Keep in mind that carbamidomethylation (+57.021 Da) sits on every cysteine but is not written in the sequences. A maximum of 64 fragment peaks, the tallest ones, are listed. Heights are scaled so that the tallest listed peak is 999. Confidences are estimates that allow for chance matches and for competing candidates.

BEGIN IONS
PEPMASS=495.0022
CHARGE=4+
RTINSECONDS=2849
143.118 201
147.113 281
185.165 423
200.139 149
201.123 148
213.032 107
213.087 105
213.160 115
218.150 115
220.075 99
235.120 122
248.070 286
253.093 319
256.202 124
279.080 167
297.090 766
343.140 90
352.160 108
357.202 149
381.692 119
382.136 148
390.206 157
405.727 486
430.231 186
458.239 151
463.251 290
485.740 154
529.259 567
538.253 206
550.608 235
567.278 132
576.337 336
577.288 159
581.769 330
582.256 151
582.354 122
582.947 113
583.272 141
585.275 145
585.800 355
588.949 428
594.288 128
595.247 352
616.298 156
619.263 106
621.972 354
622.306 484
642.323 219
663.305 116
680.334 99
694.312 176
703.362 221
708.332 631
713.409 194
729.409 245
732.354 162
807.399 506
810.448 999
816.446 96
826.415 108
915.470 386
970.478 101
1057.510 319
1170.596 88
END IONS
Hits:
1. LVDHENVISCPHLGASTK (prob. 0.99)
Mods: only the fixed ones | Chemical formula: C84H137N25O28S | Theoretical neutral mass: 1975.9786 Da | Precursor error: +0.6 ppm | Matched intensity: 59% | From protein: D-3-phosphoglycerate dehydrogenase (PHGDH, O43175) | Protein positions: 272-289 | Organism: Homo sapiens | Measured neutral mass: 1975.980 Da | Stretches of unproven order: H4-E5, G14-S16
Peak identities: y1 (147.113), a2 (185.165), internal-IS (201.123), b2 (213.160), internal-SC-CO (220.075), internal-PH (235.120), internal-SC (248.070), internal-DH (253.093), internal-VDH (352.160), y7++ (357.202), internal-DHE (382.136), y8++ (405.727), y5 (463.251), y9++ (485.740), y10++ (529.259), y15+++ (550.608), y6 (576.337), b16+++ (577.288), y11++ (585.800), y16+++ (588.949), b5 (594.288), y17+++ (621.972), y17+++ iso1 (622.306), a6 (680.334), b6 (708.332), b7 (807.399), y8 (810.448), y9 (970.478), y10 (1057.510), y11 (1170.596)

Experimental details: This sample is of Homo sapiens origin. Conditions of this sample: strain: NB4; material: cells; medium: RPMI-1640; method: label-free nanoLC-MS/MS, Q Exactive, Top10 HCD. The fragmentation method was HCD.